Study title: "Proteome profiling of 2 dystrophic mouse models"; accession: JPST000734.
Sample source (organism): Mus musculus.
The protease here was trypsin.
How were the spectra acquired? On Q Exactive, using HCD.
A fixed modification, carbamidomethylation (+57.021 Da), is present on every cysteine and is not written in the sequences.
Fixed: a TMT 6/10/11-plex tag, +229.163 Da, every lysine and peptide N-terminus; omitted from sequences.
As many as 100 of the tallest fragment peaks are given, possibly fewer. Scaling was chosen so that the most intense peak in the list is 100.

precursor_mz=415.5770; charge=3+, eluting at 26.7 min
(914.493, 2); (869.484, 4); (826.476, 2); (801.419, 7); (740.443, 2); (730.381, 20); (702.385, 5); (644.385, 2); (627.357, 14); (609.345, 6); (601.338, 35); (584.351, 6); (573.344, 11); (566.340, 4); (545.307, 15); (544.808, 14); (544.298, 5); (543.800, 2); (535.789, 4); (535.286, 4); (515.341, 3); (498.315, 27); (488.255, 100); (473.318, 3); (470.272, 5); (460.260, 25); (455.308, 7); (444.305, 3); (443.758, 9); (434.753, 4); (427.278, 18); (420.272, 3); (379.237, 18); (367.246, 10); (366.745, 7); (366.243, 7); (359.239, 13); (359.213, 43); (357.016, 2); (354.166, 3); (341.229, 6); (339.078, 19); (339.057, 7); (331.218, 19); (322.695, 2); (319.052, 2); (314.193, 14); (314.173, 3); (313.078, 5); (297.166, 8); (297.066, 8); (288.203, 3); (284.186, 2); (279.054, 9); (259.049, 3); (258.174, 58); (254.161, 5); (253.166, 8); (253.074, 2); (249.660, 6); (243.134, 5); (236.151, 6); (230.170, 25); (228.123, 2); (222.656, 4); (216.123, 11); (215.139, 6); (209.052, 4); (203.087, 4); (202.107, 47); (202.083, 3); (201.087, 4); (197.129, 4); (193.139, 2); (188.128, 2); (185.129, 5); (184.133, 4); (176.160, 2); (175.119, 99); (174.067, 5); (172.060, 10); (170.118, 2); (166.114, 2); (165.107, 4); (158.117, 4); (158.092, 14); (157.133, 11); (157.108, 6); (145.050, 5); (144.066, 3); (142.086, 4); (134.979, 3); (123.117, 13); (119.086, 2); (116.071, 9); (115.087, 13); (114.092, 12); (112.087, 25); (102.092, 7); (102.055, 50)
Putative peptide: EELEALRR
Est. probability: 99%
Molecular formula: C50[13C]4H94N15[15N]O17; Bond coverage: 7 of 7; Species: Mus musculus; Measured neutral mass: 1243.709 Da; Residues whose order the peaks leave open: none
Assigned peaks:
488.255,b(2)
175.119,y(1)
258.174,y(4)^2
102.055,immonium E
359.213,b(1)
601.338,b(3)
498.315,y(4)-NH3
112.087,immonium R-NH3
460.260,a(2)
230.170,tag ion
730.381,b(4)
331.218,y(2)
379.237,y(6)^2
427.278,y(3)-NH3
627.357,y(5)-NH3
158.092,y(1)-NH3
314.193,y(2)-NH3
573.344,a(3)
157.133,internal AL-CO
443.758,y(7)^2
801.419,b(5)
341.229,internal ALR
249.660,y(4)-NH3^2
215.139,internal EL-CO
157.108,y(1)-H2O
185.129,internal AL
470.272,internal EALR
243.134,internal EL
702.385,a(4)
201.087,internal EA
222.656,y(3)^2
434.753,y(7)-H2O^2
869.484,y(7)-NH3
515.341,y(4)
444.305,y(3)
314.173,internal LEA
740.443,y(6)-NH3
166.114,y(2)^2
322.695,y(5)^2
644.385,y(5)